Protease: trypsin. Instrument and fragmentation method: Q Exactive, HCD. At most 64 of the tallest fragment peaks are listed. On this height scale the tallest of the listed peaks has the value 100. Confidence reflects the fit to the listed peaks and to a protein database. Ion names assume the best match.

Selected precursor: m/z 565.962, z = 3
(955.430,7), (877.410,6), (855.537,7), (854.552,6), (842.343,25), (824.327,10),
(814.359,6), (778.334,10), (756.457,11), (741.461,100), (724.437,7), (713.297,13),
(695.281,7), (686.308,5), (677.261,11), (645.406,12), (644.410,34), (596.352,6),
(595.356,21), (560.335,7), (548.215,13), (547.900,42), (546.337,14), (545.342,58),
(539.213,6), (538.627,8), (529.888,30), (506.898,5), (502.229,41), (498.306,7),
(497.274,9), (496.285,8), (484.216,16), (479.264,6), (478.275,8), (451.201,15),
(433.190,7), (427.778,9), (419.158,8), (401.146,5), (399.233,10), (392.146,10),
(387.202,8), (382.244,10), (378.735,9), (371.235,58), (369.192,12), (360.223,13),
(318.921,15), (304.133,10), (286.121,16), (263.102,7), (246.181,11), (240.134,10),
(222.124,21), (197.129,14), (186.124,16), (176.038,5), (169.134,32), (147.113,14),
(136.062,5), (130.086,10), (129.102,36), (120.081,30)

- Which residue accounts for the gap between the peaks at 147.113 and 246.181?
  The gap is 99.068, which matches valine (V), residue mass 99.068.

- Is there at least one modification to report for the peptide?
  Yes (formylation on the N-terminus and oxidation on M1).

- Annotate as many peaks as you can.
  147.11 → y1
246.18 → y2
176.04 → b1
304.13 → b2
451.20 → b3
713.30 → b5
129.10 → y1-H2O
130.09 → y1-NH3
240.13 → b2-CH4SO
286.12 → b2-H2O
387.20 → b3-CH4SO
433.19 → b3-H2O
502.23 → b4-CH4SO
548.22 → b4-H2O
695.28 → b5-H2O
877.41 → b7-CH4SO
120.08 → imm F

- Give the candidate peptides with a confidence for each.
  [Formyl]-M[Oxidation]KFDFDLILPWVK - 90%

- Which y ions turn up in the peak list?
  y1 and y2.

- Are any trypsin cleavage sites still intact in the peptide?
  The enzyme failed to cut after K2, giving a count of 1.